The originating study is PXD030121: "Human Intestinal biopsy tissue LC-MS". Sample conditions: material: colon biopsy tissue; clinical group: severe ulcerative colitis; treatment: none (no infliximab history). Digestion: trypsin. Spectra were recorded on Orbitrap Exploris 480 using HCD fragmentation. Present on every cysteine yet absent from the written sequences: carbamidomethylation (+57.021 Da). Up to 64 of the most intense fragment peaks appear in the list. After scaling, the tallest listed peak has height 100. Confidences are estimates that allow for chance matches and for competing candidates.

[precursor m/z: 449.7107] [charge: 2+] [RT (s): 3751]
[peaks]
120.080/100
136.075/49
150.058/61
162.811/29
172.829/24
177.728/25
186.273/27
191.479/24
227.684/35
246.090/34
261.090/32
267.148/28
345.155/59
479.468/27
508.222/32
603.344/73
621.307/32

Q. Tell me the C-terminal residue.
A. M, methionine.

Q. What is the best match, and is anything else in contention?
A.
* MVNYIQM	probable

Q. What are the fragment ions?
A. 150.058 = y1, 345.155 = b3, 136.075 = Imm-Y, 621.307 = b5, 508.222 = b4, 261.090 = y2-NH3

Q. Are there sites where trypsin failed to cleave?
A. None present.

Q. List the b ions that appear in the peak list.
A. b3, b4 and b5.